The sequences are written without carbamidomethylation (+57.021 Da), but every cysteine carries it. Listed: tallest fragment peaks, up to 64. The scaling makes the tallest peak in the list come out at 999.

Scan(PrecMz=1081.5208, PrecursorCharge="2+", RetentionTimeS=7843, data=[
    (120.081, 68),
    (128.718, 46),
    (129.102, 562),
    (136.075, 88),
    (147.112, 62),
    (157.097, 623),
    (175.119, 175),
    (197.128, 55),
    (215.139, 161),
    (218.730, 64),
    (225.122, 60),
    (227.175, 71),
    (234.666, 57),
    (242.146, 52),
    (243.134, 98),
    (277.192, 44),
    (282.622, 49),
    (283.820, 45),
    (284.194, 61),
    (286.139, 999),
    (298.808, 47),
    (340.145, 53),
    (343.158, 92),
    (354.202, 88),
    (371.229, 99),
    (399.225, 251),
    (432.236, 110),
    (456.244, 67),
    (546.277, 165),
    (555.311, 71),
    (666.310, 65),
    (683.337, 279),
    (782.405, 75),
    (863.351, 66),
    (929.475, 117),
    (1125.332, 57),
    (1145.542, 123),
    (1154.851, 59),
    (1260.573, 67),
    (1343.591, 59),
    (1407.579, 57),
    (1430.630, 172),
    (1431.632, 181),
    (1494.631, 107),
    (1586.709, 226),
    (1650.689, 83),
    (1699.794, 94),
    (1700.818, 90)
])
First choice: GVEIIGVSM(+15.99)DSEFVHNAWR 99%
PTMs: oxidation on M9
Error: +0.4 ppm
Matched intensity: 67%
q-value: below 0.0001
Precursor neutral mass: 2161.027 Da
Stretches of unproven order: G1-V2, I5-V7, S8-M9, S11-E12, A17-W18
Marked peaks: immonium F (120.081), a2 (129.102), b2 (157.097), y1 (175.119), EI-CO internal (215.139), EI-H2O internal (225.122), II internal (227.175), EI internal (243.134), IIG internal (284.194), b3 (286.139), a4 (371.229), b4 (399.225), y3 (432.236), y4 (546.277), y5-NH3 (666.310), y5 (683.337), y6 (782.405), y7 (929.475), y9 (1145.542), y10 (1260.573), y12 (1494.631)

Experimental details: Species in the dataset: Candida albicans and Proteus mirabilis HI4320. Sample conditions: strain: HI4320; medium: KBM cell culture medium; treatment: none (unconditioned medium); time: 5 h. The digesting enzyme was trypsin. Instrument of acquisition: Q Exactive HF.